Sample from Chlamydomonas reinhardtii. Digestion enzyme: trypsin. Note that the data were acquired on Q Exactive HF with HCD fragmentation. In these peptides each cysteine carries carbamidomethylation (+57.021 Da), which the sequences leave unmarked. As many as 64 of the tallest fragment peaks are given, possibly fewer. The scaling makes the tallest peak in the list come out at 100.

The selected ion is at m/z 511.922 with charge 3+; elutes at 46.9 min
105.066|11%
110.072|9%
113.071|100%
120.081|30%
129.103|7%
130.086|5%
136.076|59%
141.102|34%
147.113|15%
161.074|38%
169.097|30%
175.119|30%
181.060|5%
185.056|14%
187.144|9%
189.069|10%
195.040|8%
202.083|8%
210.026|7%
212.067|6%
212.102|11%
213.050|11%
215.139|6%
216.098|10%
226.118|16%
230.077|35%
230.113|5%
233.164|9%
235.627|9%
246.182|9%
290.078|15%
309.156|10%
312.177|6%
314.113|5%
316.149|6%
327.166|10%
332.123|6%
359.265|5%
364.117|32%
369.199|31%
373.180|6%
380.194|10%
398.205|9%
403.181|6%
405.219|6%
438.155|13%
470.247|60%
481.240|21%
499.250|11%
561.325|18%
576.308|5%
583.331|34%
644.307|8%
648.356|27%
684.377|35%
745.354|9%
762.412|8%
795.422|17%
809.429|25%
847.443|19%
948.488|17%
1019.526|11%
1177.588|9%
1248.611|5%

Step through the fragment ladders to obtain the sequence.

Neutral precursor mass: 1532.744 Da, from m/z 511.922 at charge 3+.

We read the y series from the C-terminus, starting from water plus a proton (19.018):
y1 175.119: +156.101 = R
y2 312.177: +137.058 = H
y3 369.199: +57.022 = G
y4 470.247: +101.048 = T
y5 583.331: +113.084 = L/I
y6 684.377: +101.046 = T
y7 847.443: +163.066 = Y
y8 948.488: +101.045 = T
y9 1019.526: +71.038 = A
y11 1177.588: +158.062 = a mass that would fit A + S, or G + T
Between the last y ion and the whole peptide (MH+): 356.16 = an unread stretch

These steps get as far as [356.16 Da][158.062 Da]ATYTLTGHR, leaving the gaps open. L = Leu or Ile.

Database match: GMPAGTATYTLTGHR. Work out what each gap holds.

- GMPA: calculated 356.152, observed 356.16
- GT: calculated 158.069, observed 158.062
The peptide's calculated mass is 1532.741 Da.

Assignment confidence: 0.99
Peak assignments: 175.12 [y1+]; 312.18 [y2+]; 369.20 [y3+]; 470.25 [y4+]; 235.63 [y4++]; 583.33 [y5+]; 684.38 [y6+]; 847.44 [y7+]; 948.49 [y8+]; 1019.53 [y9+]; 1177.59 [y11+]; 189.07 [b2+]; 161.07 [a2+]; 212.10 [internal AGT-H2O]; 226.12 [internal PAG]; 230.11 [internal AGT]; 327.17 [internal PAGT]; 398.21 [internal PAGTA]; 499.25 [internal PAGTAT]; 110.07 [H immonium]; 136.08 [Y immonium]
Probable second peptide in the scan: DNFSSDLVK, charge 2, m/z 512.75; its peaks: 147.11 [y1+]; 230.08 [b2+]; 246.18 [y2+]; 359.27 [y3+]; 561.33 [y5+]; 648.36 [y6+]; 795.42 [y7+]